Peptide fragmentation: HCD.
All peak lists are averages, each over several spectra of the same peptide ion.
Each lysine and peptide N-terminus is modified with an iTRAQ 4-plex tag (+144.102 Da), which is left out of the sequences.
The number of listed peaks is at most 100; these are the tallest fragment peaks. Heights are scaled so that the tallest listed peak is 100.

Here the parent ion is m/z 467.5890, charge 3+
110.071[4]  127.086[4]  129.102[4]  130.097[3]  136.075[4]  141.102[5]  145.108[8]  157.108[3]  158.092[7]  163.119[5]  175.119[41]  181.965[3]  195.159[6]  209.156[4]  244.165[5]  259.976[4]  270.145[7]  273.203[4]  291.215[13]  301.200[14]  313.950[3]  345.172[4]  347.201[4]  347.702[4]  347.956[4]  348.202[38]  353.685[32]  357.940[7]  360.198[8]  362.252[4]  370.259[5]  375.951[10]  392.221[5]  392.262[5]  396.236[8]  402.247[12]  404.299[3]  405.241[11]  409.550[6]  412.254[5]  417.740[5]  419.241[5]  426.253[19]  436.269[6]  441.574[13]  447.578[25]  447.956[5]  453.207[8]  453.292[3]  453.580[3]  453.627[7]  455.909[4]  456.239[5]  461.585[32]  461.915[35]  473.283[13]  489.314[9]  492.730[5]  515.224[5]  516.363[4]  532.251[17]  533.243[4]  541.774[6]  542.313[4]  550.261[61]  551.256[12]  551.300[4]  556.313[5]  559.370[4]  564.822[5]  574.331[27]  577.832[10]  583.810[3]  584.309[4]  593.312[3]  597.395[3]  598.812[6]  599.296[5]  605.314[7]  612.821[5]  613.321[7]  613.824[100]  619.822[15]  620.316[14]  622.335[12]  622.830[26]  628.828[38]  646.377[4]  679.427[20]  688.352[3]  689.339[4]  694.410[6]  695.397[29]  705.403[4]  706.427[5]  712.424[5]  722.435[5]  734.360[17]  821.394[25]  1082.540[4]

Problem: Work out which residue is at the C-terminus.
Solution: Arginine, R.

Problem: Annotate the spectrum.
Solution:
613.824: b7++
550.261: y4
175.119: y1
348.202: b3++
461.915: prec-NH3+++
353.685: y5++
461.585: prec-H2O+++
695.397: b3
821.394: y6
426.253: b4++
532.251: y4-H2O
551.256: y4 iso1
145.108: whole tag
453.207: y3
605.314: b7-NH3++
158.092: y1-NH3
417.740: b4-NH3++
492.730: y7++
556.313: b6++
136.075: imm(Y)
209.156: b1++
689.339: y5-NH3
345.172: y5-NH3++
688.352: y5-H2O
157.108: y1-H2O

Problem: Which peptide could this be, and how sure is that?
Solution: KYDRPYDR
Posterior probability: 0.99

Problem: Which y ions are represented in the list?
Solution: y1, y3, y4, y5, y6 and y7.